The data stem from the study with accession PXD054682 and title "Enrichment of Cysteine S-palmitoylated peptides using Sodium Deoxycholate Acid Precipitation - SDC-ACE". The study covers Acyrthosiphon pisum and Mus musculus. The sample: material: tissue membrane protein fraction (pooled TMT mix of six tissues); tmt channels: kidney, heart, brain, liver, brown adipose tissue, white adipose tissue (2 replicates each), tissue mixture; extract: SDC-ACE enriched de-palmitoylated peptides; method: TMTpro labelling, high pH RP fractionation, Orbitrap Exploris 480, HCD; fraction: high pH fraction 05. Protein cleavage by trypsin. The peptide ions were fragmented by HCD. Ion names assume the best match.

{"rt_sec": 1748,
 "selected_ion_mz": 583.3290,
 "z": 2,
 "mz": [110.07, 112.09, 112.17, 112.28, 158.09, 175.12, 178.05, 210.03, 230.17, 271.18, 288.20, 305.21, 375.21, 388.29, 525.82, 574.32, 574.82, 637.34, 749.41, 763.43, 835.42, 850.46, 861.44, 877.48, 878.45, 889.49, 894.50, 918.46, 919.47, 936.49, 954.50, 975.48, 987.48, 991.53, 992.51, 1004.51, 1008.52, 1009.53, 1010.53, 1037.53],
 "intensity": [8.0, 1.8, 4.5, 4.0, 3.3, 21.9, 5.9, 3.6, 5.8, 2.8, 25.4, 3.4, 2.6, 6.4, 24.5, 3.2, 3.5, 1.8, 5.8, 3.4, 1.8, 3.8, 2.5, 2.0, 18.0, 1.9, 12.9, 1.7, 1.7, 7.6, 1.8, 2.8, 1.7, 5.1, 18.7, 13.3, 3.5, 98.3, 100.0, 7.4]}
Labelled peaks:
y1	175.12
y2	288.20
y6++	525.82
b4	749.41
b4++	375.21
b5	878.45
b6	991.53
y1-NH3	158.09
y2-NH3	271.18
a5	850.46
prec-H2O++	574.32
prec-NH3++	574.82
int(SNK[+304.2071]E)	763.43
immonium R-NH3	112.09
cleaved tag	305.21
Interpretation: DSNK[+304.2071]EIR [90%]
Mods: a TMTpro tag on K4
Mass error: +0.9 ppm
Explained intensity: 29%
Cleavages seen: 4 of 6
Protein's organism: Mus musculus
Neutral mass: 1164.643 Da
Order not shown by the fragments: S2-K4